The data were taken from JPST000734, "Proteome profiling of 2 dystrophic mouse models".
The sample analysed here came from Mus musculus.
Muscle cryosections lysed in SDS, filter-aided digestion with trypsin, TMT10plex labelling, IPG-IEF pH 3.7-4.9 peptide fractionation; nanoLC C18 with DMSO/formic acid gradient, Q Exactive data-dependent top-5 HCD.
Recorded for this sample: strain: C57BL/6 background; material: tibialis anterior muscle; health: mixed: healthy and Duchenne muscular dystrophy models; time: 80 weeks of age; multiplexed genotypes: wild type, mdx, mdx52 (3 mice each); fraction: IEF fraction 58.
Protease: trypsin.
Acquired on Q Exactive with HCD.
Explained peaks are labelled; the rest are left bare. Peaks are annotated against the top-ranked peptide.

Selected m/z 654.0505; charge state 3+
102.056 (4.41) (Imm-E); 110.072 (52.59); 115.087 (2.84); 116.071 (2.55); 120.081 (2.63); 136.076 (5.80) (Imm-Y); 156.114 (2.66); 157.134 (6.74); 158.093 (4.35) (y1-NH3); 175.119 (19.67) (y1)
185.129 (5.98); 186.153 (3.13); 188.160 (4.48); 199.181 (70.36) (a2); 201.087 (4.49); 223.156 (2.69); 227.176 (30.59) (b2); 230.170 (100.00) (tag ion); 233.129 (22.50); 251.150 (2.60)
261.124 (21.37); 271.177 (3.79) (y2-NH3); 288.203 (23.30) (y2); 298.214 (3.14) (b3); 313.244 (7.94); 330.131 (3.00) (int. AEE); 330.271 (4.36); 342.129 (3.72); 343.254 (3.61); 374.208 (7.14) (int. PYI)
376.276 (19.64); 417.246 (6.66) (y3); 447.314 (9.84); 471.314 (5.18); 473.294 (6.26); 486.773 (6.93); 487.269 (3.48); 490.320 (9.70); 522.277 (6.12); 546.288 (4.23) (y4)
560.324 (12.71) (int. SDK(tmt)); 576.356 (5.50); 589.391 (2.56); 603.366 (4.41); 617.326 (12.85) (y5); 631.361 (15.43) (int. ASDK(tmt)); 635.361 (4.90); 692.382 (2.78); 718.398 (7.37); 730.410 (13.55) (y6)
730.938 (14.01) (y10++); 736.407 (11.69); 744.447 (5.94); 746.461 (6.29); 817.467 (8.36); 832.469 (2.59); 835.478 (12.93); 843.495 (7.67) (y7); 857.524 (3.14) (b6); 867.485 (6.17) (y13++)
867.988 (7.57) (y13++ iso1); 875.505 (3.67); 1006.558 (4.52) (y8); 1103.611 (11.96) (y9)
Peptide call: ILASDK(tmt)PYILAEELR
Conf.: 99%
Mods: a TMT 6/10/11-plex tag on K6 | Monoisotopic mass: 1959.1244 Da | Mass error: +2.7 ppm | Intensity explained: 57% | Backbone bonds with an ion: 12 of 14 | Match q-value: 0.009 | Protein: Alpha-actinin-2 (Actn2, Q9JI91) | Protein's organism: Mus musculus | Measured neutral mass: 1959.130 Da